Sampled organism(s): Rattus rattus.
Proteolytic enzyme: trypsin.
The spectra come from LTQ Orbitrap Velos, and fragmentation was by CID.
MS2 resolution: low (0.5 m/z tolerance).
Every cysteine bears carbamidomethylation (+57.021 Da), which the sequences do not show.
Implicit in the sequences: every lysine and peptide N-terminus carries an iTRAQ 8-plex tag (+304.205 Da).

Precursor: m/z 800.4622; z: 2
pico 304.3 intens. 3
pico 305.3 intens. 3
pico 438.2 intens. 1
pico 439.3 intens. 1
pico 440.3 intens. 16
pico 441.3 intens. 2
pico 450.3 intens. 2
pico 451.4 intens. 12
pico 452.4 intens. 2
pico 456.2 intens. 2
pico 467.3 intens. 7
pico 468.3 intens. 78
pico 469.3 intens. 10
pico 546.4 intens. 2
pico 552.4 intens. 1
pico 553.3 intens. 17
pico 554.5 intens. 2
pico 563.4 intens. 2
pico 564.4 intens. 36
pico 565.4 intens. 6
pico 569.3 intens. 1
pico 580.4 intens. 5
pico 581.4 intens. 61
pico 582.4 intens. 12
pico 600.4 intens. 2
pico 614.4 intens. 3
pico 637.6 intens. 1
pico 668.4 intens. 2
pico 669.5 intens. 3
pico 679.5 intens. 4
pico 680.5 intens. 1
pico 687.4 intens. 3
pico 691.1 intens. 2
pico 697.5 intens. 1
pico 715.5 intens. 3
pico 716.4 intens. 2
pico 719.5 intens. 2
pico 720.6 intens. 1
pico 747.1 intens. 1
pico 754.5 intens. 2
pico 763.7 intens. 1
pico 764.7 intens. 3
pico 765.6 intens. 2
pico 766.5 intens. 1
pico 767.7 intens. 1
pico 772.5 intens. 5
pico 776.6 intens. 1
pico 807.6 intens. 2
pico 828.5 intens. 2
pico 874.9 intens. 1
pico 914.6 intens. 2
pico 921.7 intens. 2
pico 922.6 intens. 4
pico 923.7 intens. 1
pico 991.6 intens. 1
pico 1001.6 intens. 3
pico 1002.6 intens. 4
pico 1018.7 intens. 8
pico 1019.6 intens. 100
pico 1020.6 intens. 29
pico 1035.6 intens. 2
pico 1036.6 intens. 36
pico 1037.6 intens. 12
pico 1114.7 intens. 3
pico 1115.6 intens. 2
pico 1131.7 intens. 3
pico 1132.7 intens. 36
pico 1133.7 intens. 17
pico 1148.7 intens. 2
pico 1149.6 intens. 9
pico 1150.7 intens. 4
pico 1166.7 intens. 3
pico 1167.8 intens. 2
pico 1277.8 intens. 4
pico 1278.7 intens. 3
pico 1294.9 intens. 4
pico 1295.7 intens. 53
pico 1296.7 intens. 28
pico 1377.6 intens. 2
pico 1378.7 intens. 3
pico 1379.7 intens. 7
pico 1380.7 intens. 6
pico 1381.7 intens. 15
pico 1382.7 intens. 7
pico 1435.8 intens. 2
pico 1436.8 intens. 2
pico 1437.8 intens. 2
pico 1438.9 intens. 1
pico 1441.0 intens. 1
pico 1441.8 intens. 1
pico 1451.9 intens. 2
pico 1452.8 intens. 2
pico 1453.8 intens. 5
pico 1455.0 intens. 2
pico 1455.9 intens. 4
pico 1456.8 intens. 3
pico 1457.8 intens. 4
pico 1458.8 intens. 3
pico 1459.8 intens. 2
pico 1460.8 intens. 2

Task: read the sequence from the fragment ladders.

The precursor sits at m/z 800.4622 with charge 2+, so the neutral mass is 1598.910 Da.

The y series is read from the C-terminus and starts from water plus a proton (19.018):
y1 451.4: +432.4 = K(+304.21)
y2 564.4: +113.0 = L/I
y3 679.5: +115.1 = D
y5 922.6: +243.1 = a gap consistent with D + Q, or E + N, or G + W, or R + S
y6 1019.6: +97.0 = P
y7 1132.7: +113.1 = L/I
How far from the last y ion to MH+? 467.2 = Y with the terminal +304.21

b-ion ladder, read starting at the N-terminus, from a single proton (1.007):
b1 468.3: +467.3 = Y with the terminal +304.21
b2 581.4: +113.1 = L/I
b4 807.6: +226.2 = a gap consistent with E + P, or L/I + L/I
b6 1036.6: +229.0 = a gap consistent with D + N, or Q + T
b7 1149.6: +113.0 = L/I
Subtract the last b ion from the whole peptide (MH+, less water): 432.3 = K(+304.21)

Between the cleavages of b 807.6 and y 922.6, by the precursor mass: 129.3 = E
Between the cleavages of b 807.6 and y 679.5, by the precursor mass: 113.8 = N

Result: YLPENDLK, 1598.913 Da (calculated). The steps do not tell L from I, so the letters chosen there are not shown by the ladders.

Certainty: 99%
Fragment assignments:
440.3,a1
451.4,y1
452.4,y1+i
468.3,b1
469.3,b1+i
553.3,a2
563.4,b2-H2O
564.4,y2
565.4,y2+i
581.4,b2
582.4,b2+i
679.5,y3
680.5,y3+i
807.6,b4
922.6,y5
923.7,y5+i
1001.6,y6-H2O
1002.6,y6-NH3
1018.7,b6-H2O
1019.6,y6
1020.6,y6+i
1036.6,b6
1037.6,b6+i
1114.7,y7-H2O
1131.7,b7-H2O
1132.7,y7
1133.7,y7+i
1149.6,b7
1150.7,b7+i